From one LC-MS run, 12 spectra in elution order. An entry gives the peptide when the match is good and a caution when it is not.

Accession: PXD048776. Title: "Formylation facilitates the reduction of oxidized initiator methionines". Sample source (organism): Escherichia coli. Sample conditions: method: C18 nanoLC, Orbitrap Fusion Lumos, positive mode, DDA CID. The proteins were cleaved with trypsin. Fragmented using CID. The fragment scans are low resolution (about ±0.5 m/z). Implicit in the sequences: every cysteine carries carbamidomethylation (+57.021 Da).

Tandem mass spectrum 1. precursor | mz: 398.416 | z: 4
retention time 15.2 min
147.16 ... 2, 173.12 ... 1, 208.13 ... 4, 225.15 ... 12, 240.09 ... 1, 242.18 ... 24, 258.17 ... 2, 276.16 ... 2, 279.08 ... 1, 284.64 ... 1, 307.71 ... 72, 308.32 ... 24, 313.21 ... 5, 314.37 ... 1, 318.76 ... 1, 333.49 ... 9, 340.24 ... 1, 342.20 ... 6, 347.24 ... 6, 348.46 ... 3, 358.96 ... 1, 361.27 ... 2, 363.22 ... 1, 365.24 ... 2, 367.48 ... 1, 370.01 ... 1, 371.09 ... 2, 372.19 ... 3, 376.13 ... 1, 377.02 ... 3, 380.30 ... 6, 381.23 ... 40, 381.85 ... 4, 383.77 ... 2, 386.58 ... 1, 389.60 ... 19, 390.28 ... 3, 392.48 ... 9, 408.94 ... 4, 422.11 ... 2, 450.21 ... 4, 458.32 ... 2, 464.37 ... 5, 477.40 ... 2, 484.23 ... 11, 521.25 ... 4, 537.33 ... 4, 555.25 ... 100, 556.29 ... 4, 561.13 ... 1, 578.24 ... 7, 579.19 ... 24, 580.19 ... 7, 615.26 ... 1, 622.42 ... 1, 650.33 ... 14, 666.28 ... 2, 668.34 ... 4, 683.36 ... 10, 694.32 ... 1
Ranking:
1) SIHGDDDDHDHAEK - 90%
Mods: none
Molecular formula: C63H91N21O28
Bonds covered: 4 of 13
Ions assigned: {"y(1)": 147.16, "b(6)++": 313.21, "y(3)": 347.24, "y(4)": 484.23}

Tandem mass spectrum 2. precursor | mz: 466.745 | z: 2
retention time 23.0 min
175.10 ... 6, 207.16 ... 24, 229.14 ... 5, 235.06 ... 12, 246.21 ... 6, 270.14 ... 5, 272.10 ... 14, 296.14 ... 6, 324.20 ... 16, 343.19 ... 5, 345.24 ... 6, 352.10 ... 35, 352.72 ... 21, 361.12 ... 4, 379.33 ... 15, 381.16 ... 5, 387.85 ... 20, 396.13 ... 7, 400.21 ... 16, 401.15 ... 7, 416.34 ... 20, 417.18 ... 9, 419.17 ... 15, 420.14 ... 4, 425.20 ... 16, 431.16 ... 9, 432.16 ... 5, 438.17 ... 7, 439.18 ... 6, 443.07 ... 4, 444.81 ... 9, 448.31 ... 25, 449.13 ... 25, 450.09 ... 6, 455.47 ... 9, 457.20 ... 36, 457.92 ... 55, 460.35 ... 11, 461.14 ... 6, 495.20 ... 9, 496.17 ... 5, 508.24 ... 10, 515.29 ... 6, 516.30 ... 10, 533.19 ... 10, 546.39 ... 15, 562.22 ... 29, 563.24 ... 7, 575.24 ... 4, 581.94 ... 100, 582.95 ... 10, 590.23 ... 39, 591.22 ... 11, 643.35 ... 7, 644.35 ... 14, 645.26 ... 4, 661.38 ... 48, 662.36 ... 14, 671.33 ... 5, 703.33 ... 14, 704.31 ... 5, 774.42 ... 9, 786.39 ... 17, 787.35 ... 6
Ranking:
1) TGIVHYDK - 99%
Mods: none
Molecular formula: C42H65N11O13
Bonds covered: 7 of 7
Ions assigned: {"b(3)": 272.10, "a(4)": 343.19, "y(6)++": 387.85, "y(7)++": 416.34, "y(3)": 425.20, "precursor-H2O++": 457.92, "b(5)": 508.24, "y(4)": 562.22, "y(4) isotope": 563.24, "y(5)": 661.38, "y(5) isotope": 662.36, "b(6)": 671.33, "y(6)": 774.42, "b(7)": 786.39, "b(7) isotope": 787.35}

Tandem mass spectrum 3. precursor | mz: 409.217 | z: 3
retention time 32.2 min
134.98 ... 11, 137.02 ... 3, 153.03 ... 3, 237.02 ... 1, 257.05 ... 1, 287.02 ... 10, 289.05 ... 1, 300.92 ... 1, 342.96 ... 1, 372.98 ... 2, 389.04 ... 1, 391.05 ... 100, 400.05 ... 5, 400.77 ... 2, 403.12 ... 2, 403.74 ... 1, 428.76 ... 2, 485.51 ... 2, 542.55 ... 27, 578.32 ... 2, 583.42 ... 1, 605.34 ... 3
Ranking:
1) AANIILHCEGK - 90%
Mods: only the fixed ones
Molecular formula: C52H88N16O16S
Bonds covered: 2 of 10
Ions assigned: {"y(8)++": 485.51, "y(9)++": 542.55}

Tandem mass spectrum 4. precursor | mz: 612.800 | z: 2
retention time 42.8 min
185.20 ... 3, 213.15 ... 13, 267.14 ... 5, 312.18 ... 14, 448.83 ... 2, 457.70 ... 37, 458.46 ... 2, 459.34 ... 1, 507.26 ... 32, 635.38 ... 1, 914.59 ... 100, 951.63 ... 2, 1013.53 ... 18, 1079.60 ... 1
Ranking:
1) AEM[Oxidation]ELFAAQAK - 60%
Ions assigned: {"y(6)": 635.38}

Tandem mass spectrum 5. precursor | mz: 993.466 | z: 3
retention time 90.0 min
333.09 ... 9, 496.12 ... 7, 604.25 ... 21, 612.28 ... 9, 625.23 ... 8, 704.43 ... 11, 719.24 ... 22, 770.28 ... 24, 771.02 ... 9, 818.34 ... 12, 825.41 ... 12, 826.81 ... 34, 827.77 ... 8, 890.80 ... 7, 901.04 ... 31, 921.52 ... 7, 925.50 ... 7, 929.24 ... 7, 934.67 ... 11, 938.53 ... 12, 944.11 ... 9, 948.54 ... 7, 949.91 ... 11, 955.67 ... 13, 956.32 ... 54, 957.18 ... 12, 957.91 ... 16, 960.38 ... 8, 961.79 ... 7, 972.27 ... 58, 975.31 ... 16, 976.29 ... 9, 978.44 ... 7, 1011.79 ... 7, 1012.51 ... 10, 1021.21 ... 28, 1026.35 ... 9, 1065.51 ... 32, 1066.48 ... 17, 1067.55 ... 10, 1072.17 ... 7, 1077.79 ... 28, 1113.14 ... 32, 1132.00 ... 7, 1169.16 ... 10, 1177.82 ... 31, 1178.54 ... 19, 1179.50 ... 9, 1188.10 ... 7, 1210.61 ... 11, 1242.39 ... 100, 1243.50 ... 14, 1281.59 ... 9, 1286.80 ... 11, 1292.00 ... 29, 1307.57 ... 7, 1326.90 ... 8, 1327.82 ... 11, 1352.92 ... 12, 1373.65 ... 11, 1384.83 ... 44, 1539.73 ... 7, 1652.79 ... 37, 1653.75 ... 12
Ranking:
1) LPDAVEEAIEAEM[Oxidation]EKEISCVDSAELGK - 99%
Mods: oxidation on M13
Molecular formula: C124H204N30O50S2
Bonds covered: 16 of 26
Ions assigned: {"b(5)": 496.12, "y(6)": 604.25, "b(6)": 625.23, "y(7)": 719.24, "y(8)": 818.34, "b(8)": 825.41, "b(16)++": 901.04, "b(9)": 938.53, "b(17)-H2O++": 948.54, "y(17)++": 956.32, "b(17)++": 957.91, "y(9)-H2O": 960.38, "y(9)": 978.44, "y(18)-H2O++": 1011.79, "y(18)++": 1021.21, "y(10)": 1065.51, "y(10) isotope": 1066.48, "b(19)-H2O++": 1072.17, "y(19)++": 1077.79, "y(20)++": 1113.14, "y(21)++": 1177.82, "y(11)": 1178.54, "y(11) isotope": 1179.50, "b(21)++": 1188.10, "y(22)++": 1242.39, "y(23)++": 1292.00, "y(12)": 1307.57, "y(24)++": 1326.90, "y(25)++": 1384.83}

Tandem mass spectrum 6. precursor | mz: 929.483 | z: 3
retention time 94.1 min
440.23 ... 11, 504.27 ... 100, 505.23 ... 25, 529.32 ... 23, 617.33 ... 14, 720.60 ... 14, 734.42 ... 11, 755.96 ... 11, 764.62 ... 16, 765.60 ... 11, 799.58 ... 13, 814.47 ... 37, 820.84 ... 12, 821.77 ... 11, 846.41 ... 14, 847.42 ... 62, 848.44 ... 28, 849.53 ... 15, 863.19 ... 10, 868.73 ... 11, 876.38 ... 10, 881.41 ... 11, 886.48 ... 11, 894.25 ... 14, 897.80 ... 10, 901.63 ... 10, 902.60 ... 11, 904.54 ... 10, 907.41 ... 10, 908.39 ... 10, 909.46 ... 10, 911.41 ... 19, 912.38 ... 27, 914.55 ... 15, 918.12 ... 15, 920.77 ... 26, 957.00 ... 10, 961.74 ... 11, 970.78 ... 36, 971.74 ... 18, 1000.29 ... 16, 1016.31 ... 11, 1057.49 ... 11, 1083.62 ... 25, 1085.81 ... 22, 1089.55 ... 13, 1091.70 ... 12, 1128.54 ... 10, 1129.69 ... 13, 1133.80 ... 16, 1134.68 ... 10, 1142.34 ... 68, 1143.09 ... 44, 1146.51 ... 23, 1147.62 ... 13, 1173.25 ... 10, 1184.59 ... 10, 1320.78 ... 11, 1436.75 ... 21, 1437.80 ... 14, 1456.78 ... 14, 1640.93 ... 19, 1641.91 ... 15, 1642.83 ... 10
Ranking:
1) LAQEYEIPLAQTVAIGDGANDLPM[Oxidation]IK - 99%
Mods: oxidation on M24
Molecular formula: C123H200N30O41S
Bonds covered: 15 of 25
Ions assigned: {"y(4)": 504.27, "y(4) isotope": 505.23, "y(5)": 617.33, "b(6)": 734.42, "b(14)++": 764.62, "b(15)++ or y(16)-H2O++": 820.84, "y(7)": 846.41, "b(7)": 847.42, "b(7) isotope": 848.44, "b(17)++": 907.41, "y(19)++": 970.78, "b(9)": 1057.49, "b(21)++": 1085.81, "y(10)": 1089.55, "y(21)++": 1091.70, "b(10)": 1128.54, "b(22)++": 1142.34, "y(11)": 1146.51, "y(11) isotope": 1147.62, "y(22)++": 1173.25, "b(25)++": 1320.78, "b(13)": 1456.78, "b(15)": 1640.93, "b(15) isotope": 1641.91}

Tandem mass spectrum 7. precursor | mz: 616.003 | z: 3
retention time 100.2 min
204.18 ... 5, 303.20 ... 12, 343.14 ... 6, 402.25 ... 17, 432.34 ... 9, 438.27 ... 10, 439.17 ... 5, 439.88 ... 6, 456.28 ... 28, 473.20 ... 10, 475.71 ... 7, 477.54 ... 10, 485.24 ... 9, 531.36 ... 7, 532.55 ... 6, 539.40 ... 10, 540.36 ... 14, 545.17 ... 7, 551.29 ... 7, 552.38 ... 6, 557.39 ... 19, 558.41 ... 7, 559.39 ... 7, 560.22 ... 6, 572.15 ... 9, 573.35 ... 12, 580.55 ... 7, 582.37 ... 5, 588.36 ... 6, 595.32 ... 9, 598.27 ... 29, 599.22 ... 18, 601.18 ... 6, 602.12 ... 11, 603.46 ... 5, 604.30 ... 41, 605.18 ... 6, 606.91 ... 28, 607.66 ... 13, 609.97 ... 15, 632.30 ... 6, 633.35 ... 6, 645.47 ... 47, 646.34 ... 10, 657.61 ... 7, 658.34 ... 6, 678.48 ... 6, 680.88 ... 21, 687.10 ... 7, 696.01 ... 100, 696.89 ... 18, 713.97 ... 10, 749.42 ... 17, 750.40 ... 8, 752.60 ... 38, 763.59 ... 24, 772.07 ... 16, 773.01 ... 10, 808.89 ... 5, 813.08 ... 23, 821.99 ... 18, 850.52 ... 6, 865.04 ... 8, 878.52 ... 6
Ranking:
1) GATLLTPNLSEFEAVVGK - 99%
Mods: none
Molecular formula: C83H136N20O27
Bonds covered: 10 of 17
Ions assigned: {"y(2)": 204.18, "y(3)": 303.20, "b(4)": 343.14, "y(4)": 402.25, "b(9)-H2O++": 432.34, "b(5)-H2O": 438.27, "b(5)": 456.28, "y(5)": 473.20, "b(10)++": 485.24, "b(6)": 557.39, "b(6) isotope": 558.41, "precursor-H2O+++": 609.97, "y(12)++": 645.47, "y(13)++": 696.01, "b(14)-H2O++": 713.97, "y(7)": 749.42, "y(14)++": 752.60, "b(15)-H2O++": 763.59, "y(15)++": 808.89, "b(16)-H2O++": 813.08, "b(16)++": 821.99, "y(8)": 878.52}

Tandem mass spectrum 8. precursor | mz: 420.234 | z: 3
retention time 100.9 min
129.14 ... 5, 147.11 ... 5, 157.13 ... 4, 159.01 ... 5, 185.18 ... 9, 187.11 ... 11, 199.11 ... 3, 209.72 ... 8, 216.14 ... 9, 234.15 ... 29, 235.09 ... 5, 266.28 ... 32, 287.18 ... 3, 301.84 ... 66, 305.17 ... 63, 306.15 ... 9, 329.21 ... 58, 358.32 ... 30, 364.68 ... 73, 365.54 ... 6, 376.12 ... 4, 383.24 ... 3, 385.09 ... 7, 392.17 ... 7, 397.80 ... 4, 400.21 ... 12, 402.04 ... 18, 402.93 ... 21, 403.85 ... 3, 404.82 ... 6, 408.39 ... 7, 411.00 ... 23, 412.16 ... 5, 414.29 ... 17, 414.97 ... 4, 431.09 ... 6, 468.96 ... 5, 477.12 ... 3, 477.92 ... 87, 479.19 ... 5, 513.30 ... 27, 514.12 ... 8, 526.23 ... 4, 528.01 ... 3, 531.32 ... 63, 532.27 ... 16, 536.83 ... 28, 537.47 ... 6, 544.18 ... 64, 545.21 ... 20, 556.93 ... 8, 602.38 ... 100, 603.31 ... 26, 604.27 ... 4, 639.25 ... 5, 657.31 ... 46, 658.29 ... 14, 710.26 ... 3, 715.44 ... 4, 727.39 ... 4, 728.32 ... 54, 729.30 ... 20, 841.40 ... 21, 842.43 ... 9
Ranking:
1) DADELLAILASK - 99%
Mods: none
Molecular formula: C55H95N13O20
Bonds covered: 10 of 11
Ions assigned: {"y(1)-H2O": 129.14, "y(1)": 147.11, "a(2)": 159.01, "b(2)": 187.11, "y(2)-H2O or b(4)++": 216.14, "y(2)": 234.15, "y(5)++": 266.28, "y(3)-H2O": 287.18, "y(6)++": 301.84, "y(3)": 305.17, "b(6)++": 329.21, "y(7)++": 358.32, "b(7)++": 364.68, "y(4)-H2O": 400.21, "precursor-H2O+++": 414.29, "b(4)": 431.09, "b(9)++": 477.92, "y(9)++": 479.19, "b(10)++ or y(5)-H2O": 513.30, "b(5)-H2O": 526.23, "y(5)": 531.32, "y(5) isotope": 532.27, "y(10)++": 536.83, "b(5)": 544.18, "b(5) isotope": 545.21, "b(11)++": 556.93, "y(6)": 602.38, "y(6) isotope": 603.31, "b(6)-H2O": 639.25, "b(6)": 657.31, "b(6) isotope": 658.29, "b(7)-H2O": 710.26, "y(7)": 715.44, "b(7)": 728.32, "b(7) isotope": 729.30, "b(8)": 841.40, "b(8) isotope": 842.43}

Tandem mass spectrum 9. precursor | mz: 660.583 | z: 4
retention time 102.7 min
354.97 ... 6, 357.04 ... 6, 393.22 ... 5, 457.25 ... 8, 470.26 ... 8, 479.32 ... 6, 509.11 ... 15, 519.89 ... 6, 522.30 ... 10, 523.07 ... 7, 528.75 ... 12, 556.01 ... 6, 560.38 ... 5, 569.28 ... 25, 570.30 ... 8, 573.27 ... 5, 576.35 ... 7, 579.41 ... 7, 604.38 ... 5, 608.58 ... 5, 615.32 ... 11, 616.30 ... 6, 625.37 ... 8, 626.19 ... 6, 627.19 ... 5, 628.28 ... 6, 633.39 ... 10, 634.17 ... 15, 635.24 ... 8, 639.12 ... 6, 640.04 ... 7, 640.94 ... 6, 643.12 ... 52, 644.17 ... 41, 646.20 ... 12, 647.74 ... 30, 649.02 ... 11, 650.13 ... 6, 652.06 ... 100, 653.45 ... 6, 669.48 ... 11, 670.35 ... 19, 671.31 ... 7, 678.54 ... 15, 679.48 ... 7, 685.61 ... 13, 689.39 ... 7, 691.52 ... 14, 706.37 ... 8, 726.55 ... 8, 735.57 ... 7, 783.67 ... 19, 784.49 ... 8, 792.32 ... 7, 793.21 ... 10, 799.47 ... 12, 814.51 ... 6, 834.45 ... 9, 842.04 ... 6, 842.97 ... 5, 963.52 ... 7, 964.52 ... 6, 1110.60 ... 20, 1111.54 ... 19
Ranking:
1) EVEQALESAVNNAPIWFATPPAER - 90%
Mods: none
Molecular formula: C118H179N31O38
Bonds covered: 5 of 23
Ions assigned: {"y(5)": 569.28, "y(5) isotope": 570.30, "b(12)++ or y(11)++": 643.12, "b(13)-H2O++ or y(12)-H2O++": 669.48, "y(6) or b(6)": 670.35, "y(12)++ or b(13)++": 678.54, "y(13)++": 735.57, "b(15)++ or y(14)-H2O++": 783.67, "y(14)++": 792.32, "b(7)": 799.47, "y(15)++": 842.04}

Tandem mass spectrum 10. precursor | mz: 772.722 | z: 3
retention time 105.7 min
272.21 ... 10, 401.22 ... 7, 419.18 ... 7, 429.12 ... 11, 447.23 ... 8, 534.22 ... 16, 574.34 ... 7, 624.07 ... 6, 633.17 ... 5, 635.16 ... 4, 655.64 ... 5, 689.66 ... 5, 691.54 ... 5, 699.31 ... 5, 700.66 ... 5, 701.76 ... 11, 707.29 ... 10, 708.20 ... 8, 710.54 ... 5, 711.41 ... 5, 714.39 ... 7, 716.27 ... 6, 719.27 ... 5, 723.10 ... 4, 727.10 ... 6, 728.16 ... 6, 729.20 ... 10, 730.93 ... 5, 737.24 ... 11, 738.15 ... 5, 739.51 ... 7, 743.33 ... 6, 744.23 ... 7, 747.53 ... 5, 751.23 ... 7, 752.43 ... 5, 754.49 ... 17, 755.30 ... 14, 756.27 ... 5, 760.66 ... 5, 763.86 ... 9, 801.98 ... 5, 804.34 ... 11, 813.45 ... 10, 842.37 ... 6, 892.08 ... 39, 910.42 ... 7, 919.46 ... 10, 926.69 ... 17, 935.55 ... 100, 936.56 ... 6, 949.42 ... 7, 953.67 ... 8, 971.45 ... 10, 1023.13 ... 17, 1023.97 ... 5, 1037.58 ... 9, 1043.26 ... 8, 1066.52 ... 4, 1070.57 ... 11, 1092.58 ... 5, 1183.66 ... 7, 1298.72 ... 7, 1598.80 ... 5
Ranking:
1) ELGFPGLVTGVLDVDGNVDM[Oxidation]PR - 99%
Mods: oxidation on M20
Molecular formula: C101H162N26O34S
Bonds covered: 15 of 21
Ions assigned: {"y(2)": 272.21, "y(3)-H2O": 401.22, "y(3)": 419.18, "b(4)-H2O": 429.12, "b(4)": 447.23, "y(4)": 534.22, "y(11)++": 624.07, "y(5)": 633.17, "b(14)++": 699.31, "y(13)++": 701.76, "b(7)": 714.39, "y(14)-H2O++": 743.33, "y(15)++": 801.98, "y(7)": 804.34, "b(8)": 813.45, "b(17)++": 842.37, "b(18)++": 892.08, "y(8)": 919.46, "y(18)-H2O++": 926.69, "y(18)++": 935.55, "b(19)++": 949.42, "b(10)": 971.45, "b(20)++": 1023.13, "y(20)++": 1037.58, "b(11)": 1070.57, "b(12)": 1183.66, "b(13)": 1298.72}

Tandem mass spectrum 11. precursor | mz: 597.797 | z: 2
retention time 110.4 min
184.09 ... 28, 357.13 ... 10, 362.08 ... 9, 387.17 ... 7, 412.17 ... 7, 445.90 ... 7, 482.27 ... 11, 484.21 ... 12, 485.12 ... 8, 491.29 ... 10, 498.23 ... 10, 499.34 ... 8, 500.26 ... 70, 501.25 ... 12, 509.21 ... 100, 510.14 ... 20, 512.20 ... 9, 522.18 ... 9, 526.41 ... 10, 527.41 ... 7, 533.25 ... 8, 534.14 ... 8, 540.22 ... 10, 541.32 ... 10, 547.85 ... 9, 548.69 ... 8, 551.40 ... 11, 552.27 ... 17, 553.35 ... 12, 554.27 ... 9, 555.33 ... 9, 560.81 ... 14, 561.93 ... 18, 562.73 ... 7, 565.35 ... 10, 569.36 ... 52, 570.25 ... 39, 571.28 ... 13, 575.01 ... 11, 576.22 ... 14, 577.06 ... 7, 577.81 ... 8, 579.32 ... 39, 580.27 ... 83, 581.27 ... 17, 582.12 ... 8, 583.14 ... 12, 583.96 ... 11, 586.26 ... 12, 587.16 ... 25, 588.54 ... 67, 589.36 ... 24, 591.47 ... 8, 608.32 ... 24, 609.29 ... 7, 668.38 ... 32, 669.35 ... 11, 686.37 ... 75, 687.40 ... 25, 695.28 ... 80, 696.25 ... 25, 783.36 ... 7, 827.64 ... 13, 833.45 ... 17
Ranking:
1) LSDALSVFDDL - 99%
Mods: none
Molecular formula: C53H83N11O20
Bonds covered: 5 of 10
Ions assigned: {"y(3)": 362.08, "b(4)": 387.17, "b(5)-H2O": 482.27, "b(5)": 500.26, "b(5) isotope": 501.25, "y(4)": 509.21, "y(4) isotope": 510.14, "b(6)-H2O": 569.36, "precursor-H2O++": 588.54, "y(5)": 608.32, "y(5) isotope": 609.29, "b(7)-H2O": 668.38, "b(7)-H2O isotope": 669.35, "b(7)": 686.37, "b(7) isotope": 687.40, "y(6)": 695.28, "y(6) isotope": 696.25, "b(8)": 833.45}

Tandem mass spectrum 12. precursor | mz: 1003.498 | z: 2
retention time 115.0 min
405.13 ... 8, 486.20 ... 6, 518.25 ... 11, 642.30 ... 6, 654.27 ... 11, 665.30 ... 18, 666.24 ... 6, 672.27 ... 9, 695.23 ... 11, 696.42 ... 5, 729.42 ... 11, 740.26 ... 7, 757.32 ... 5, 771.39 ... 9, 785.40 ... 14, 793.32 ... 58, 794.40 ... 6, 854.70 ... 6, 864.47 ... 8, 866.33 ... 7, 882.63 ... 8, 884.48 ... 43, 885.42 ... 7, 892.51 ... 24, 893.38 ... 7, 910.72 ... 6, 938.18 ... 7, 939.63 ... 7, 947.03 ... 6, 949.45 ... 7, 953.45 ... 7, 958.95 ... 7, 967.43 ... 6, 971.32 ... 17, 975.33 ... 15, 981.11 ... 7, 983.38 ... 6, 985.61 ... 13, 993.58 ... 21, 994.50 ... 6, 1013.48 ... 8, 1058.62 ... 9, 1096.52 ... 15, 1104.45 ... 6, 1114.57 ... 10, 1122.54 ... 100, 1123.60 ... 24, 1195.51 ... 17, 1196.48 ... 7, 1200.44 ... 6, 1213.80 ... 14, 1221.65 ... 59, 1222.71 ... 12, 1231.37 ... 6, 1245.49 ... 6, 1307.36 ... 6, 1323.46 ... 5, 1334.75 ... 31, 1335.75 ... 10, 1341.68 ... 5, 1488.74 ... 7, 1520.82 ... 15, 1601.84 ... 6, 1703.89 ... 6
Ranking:
1) IEGGEWLVETVQM[Oxidation]LTER - 99%
Mods: oxidation on M13
Molecular formula: C87H140N22O30S
Bonds covered: 12 of 16
Ions assigned: {"y(3)": 405.13, "b(5)": 486.20, "y(4)": 518.25, "b(6)-H2O": 654.27, "y(5)": 665.30, "y(5) isotope": 666.24, "b(6)": 672.27, "a(7)": 757.32, "b(7)": 785.40, "y(6)": 793.32, "y(6) isotope": 794.40, "b(8)-H2O": 866.33, "y(15)++": 882.63, "b(8)": 884.48, "b(8) isotope": 885.42, "y(7)": 892.51, "y(7) isotope": 893.38, "y(16)++": 947.03, "a(9)": 985.61, "y(8)": 993.58, "b(9)": 1013.48, "b(10)-H2O": 1096.52, "b(10)": 1114.57, "y(9)": 1122.54, "y(9) isotope": 1123.60, "b(11)": 1213.80, "y(10)": 1221.65, "y(10) isotope": 1222.71, "y(11)": 1334.75, "y(11) isotope": 1335.75, "b(12)": 1341.68, "b(13)": 1488.74, "y(12)": 1520.82, "b(14)": 1601.84}